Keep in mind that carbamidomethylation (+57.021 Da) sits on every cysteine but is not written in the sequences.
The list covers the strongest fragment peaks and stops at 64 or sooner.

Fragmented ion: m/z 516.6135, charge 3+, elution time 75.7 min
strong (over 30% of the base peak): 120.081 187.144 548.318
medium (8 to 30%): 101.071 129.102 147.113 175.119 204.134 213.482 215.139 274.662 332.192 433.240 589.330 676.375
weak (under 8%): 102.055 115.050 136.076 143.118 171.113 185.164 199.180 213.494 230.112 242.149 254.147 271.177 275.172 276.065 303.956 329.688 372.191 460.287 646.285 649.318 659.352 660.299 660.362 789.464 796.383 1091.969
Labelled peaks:
y1 +R: 175.119
y4 +PYL: 548.318
y4^2: 274.662
y5 +Q: 676.375
y6 +L: 789.464
b6: 660.299
y2-NH3: 271.177
y5-NH3: 659.352
a2: 199.180
imm(Q): 101.071
imm(Y): 136.076
Candidates, best first:
* LLCDSAVLQPYLR (fairly high, 90%)
Molecular formula: C69H114N18O20S; Theoretical neutral mass: 1546.8177 Da; Protein's organism: Mus musculus

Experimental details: The sample comes from Mus musculus. The sample: strain: mHippoE-2; material: hippocampal cell line lysate; extract: RNA pulldown, streptavidin-agarose, biotin elution. Digested with trypsin. Acquisition was done on Q Exactive HF.